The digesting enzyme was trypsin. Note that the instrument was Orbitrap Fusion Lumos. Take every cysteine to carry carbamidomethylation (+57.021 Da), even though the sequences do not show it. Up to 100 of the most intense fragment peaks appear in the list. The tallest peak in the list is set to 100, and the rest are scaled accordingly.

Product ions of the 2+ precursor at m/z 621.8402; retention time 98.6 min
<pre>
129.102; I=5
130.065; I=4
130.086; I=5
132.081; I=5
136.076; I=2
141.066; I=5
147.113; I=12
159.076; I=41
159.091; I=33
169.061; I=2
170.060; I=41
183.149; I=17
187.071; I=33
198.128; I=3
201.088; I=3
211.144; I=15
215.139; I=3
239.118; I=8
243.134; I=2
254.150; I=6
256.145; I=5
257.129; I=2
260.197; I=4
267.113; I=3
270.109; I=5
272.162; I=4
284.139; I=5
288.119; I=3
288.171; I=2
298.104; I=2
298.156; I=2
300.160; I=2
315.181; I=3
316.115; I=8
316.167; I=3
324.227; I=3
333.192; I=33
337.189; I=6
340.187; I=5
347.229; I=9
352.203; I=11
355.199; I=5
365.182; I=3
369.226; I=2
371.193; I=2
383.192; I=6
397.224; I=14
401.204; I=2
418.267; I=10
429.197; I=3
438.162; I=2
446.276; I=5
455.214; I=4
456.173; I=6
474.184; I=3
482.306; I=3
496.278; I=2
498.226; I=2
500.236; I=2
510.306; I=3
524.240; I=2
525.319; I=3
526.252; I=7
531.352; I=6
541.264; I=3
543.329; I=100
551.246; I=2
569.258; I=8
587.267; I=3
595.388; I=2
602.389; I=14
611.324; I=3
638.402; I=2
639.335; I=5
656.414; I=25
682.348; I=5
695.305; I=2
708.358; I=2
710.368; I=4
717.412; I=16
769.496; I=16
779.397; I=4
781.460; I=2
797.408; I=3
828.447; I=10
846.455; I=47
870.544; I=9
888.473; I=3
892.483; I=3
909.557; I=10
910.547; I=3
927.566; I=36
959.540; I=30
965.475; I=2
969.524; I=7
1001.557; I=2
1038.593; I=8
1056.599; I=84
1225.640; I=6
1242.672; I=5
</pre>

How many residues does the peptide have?
11 amino acid residues.

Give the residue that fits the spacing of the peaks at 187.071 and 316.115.
The spacing comes out at 129.044. That corresponds to glutamate (E), residue mass 129.043.

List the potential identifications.
DAEGTLLPLWK
Confidence in the match: secure

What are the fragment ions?
129.10: y1-H2O | 130.09: y1-NH3 | 147.11: y1 | 159.08: a2 | 159.09: imm. W | 169.06: b2-H2O | 183.15: int. LP-CO | 187.07: b2 | 201.09: int. AE | 211.14: int. LP | 215.14: int. TL | 254.15: int. GTL-H2O | 272.16: int. GTL | 288.12: a3 | 298.10: b3-H2O | 315.18: y2-H2O | 316.12: b3 | 316.17: y2-NH3 | 324.23: int. LLP | 333.19: y2 | 397.22: int. PLW | 401.20: int. EGTL | 446.28: y3 | 456.17: b5-H2O | 474.18: b5 | 510.31: int. LPLW | 525.32: y4-H2O | 543.33: y4 | 569.26: b6-H2O | 587.27: b6 | 656.41: y5 | 769.50: y6 | 779.40: b8-H2O | 797.41: b8 | 870.54: y7 | 892.48: b9-H2O | 909.56: y8-H2O | 910.55: y8-NH3 | 927.57: y8 | 1038.59: y9-H2O | 1242.67: parent

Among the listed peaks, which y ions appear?
y1, y2, y3, y4, y5, y6, y7 and y8.

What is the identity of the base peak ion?
m/z 543.329, ion y4, the last 4 residues (PLWK), charge 1+.

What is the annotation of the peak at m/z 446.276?
The m/z 446.276 peak is y3, meaning the last 3 residues (LWK), charge 1+.

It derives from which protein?
Uncharacterized protein (g.24733, A0A1B6GIP3, Cuerna arida), residues 326 to 336.